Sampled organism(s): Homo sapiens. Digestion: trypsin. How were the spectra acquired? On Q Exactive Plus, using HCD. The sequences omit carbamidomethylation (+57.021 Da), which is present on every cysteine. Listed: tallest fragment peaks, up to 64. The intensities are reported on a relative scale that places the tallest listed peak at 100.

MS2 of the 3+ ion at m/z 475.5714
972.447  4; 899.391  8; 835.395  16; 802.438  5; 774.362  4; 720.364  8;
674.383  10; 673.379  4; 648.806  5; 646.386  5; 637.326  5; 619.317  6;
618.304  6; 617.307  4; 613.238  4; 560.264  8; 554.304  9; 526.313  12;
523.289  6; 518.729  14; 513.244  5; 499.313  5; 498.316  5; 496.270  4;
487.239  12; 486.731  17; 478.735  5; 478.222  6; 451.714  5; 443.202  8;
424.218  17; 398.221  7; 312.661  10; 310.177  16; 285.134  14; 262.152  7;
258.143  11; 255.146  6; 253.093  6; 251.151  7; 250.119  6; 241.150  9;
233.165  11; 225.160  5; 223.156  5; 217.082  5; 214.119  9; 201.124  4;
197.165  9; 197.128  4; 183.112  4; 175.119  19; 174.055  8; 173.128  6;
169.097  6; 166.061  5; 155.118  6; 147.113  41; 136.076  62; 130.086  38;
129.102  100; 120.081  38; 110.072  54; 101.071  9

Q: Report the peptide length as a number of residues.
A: Residue count: 11.

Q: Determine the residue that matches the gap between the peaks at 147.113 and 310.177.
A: Gap 163.064: tyrosine (Y), residue mass 163.063.

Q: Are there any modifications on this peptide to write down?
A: Yes, it carries oxidation on M6.

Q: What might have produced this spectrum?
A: KLFHDM[Oxidation]NVNYK
Chance of being right: 99%
Close rivals: none in contention

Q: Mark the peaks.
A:
* 147.113 = y1
* 310.177 = y2
* 424.218 = y3
* 523.289 = y4
* 637.326 = y5
* 899.391 = y7
* 518.729 = y8^2+
* 648.806 = y10^2+
* 526.313 = b4
* 451.714 = b7^2+
* 129.102 = y1-H2O
* 130.086 = y1-NH3
* 720.364 = y6-CH4SO
* 835.395 = y7-CH4SO
* 972.447 = y8-CH4SO
* 486.731 = y8-CH4SO^2+
* 225.160 = b2-NH3
* 255.146 = b4-NH3^2+
* 312.661 = b5-NH3^2+
* 443.202 = b7-NH3^2+
* 498.316 = a4
* 214.119 = internal-NV
* 253.093 = internal-HD
* 285.134 = internal-FH
* 398.221 = internal-LFH
* 513.244 = internal-LFHD
* 110.072 = Imm-H
* 120.081 = Imm-F
* 136.076 = Imm-Y

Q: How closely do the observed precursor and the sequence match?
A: Referenced to the computed m/z of 475.5712, the error is +0.4 ppm.

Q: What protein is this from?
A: Glutaredoxin-2, mitochondrial (GLRX2, Q9NS18), residues 85 to 95.

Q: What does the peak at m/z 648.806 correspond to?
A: It is y10^2+ at m/z 648.806: the last 10 residues (LFHDMNVNYK), charge 2+.